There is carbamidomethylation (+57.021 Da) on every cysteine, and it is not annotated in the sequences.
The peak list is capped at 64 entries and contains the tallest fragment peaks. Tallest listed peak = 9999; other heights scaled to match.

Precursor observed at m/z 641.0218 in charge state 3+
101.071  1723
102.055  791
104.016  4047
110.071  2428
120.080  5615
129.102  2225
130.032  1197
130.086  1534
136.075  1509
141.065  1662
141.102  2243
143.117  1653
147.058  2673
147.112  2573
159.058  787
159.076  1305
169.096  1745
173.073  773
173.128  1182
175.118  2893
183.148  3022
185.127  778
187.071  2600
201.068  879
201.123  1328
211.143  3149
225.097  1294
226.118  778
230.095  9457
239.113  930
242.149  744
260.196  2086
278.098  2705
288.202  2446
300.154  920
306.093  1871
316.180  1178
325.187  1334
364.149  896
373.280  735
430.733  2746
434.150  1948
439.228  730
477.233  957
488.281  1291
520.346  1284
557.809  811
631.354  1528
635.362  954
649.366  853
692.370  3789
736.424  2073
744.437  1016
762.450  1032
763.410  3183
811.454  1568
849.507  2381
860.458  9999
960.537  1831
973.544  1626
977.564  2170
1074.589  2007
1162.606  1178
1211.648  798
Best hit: ADLPLLSHTLPAGFAELR
Probability correct: 99%
PTMs: none
Formula: C88H141N23O25
Theoretical neutral mass: 1920.0469 Da
Matched intensity: 38%
Cleavages seen: 11 of 17
Observed mass: 1920.044 Da
Order not shown by the fragments: A1-D2, P4-S7, G13-F14, A15-E16
Fragment annotation:
E immonium	102.055
H immonium	110.071
F immonium	120.080
a2	159.076
y1	175.118
b2	187.071
int. PAG	226.118
y2	288.202
b3	300.154
y8++	430.733
int. LSHT	439.228
y4	488.281
int. PLLSHT	649.366
y6	692.370
y7	763.410
y15++	811.454
y8	860.458
y9	973.544
y10	1074.589
y11	1211.648

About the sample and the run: Enzyme used for proteolysis: trypsin. Spectra were recorded on Q Exactive HF using HCD fragmentation.